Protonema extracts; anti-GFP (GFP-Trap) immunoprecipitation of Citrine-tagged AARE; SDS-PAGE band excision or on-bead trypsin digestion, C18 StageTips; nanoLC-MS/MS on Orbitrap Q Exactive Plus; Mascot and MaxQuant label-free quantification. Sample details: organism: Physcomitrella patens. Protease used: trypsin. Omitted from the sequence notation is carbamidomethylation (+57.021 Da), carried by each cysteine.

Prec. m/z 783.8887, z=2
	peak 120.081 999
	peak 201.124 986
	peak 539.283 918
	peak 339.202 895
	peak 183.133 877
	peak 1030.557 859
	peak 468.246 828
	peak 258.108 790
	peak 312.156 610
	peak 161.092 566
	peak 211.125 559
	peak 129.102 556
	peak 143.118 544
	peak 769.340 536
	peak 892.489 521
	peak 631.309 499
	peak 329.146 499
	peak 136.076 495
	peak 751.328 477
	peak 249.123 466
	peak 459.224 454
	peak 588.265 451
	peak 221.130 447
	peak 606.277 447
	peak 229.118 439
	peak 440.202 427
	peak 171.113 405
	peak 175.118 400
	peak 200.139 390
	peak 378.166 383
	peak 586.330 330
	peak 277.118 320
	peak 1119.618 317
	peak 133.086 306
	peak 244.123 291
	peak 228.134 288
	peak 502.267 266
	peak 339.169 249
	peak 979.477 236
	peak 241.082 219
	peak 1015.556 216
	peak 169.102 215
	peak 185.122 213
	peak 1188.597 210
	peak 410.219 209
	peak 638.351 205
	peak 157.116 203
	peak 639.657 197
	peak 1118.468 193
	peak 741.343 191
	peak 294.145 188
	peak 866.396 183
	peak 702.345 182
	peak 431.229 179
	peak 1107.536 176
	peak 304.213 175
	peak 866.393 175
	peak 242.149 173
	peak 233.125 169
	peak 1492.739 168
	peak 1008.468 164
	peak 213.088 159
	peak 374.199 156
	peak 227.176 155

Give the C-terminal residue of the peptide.
Alanine, i.e. A.

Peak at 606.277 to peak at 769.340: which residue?
The gap amounts to 163.063; the matching residue is tyrosine (Y) at residue mass 163.063.

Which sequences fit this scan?
EVTFEYPIQEAVAA, probability 99%

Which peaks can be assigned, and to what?
120.081 Imm-F, 136.076 Imm-Y, 161.092 y2, 201.124 a2, 229.118 b2, 242.149 y3-H2O, 312.156 b3-H2O, 329.146 int(QEA), 339.202 int(PIQ), 378.166 int(TFE), 459.224 b4-H2O, 468.246 int(PIQE), 502.267 int(YPIQ), 539.283 int(PIQEA), 588.265 b5-H2O, 606.277 b5, 638.351 int(PIQEAV), 741.343 a6, 751.328 b6-H2O, 769.340 b6, 866.393 b7, 979.477 b8, 1107.536 b9

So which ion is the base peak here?
The ion at m/z 120.081 is Imm-F, corresponding to the immonium ion of phenylalanine.